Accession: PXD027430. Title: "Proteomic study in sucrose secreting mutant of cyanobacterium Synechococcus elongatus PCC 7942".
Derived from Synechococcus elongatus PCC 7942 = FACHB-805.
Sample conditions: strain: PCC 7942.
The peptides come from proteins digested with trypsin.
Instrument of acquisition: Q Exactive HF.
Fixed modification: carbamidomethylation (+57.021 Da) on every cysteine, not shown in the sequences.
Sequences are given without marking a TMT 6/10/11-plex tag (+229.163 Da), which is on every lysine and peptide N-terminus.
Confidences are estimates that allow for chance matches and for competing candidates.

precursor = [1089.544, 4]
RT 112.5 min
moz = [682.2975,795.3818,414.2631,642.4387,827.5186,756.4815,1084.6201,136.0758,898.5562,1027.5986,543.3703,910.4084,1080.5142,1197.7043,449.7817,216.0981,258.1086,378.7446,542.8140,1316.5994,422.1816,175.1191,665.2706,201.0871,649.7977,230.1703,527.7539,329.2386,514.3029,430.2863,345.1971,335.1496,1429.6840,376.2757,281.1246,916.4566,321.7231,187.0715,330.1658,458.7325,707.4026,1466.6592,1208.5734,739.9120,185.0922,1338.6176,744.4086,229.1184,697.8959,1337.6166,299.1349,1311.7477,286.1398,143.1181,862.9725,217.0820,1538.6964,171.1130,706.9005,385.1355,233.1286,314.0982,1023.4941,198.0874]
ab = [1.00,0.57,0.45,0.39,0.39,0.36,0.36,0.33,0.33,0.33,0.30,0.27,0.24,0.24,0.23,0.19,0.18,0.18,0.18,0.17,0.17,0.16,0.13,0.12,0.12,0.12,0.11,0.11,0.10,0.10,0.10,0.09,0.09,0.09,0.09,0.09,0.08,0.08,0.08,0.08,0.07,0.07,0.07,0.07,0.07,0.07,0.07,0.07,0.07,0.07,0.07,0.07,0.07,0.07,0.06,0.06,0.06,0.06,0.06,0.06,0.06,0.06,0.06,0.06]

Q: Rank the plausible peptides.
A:
1. VTLVNAAEGLNTTIDVADDTYILDAAEEQGIDLPYSCR: 0.99

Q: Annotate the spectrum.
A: 136.0758 imm. Y; 143.1181 int(GL-CO); 171.1130 int(GL); 175.1191 y1; 187.0715 int(EG); 198.0874 int(NT-H2O); 201.0871 int(AE); 216.0981 int(NT); 217.0820 int(DT); 229.1184 int(ID); 230.1703 cleaved tag; 258.1086 int(EQ); 286.1398 int(DVA); 329.2386 b1; 330.1658 int(TID); 335.1496 y2; 422.1816 y3; 430.2863 b2; 543.3703 b3; 642.4387 b4; 665.2706 y5-NH3; 682.2975 y5; 756.4815 b5; 795.3818 y6; 827.5186 b6; 898.5562 b7; 910.4084 y7; 1023.4941 y8; 1027.5986 b8; 1080.5142 y9; 1084.6201 b9; 1197.7043 b10; 1208.5734 y10; 1311.7477 b11; 1337.6166 y11; 1338.6176 y11+i; 1466.6592 y12

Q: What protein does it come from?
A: Ferredoxin-1 (petF, P0A3D2), residues 6 to 43.

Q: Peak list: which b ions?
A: b1, b2, b3, b4, b5, b6, b7, b8, b9, b10 and b11.

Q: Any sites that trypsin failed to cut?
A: Missed sites: 0.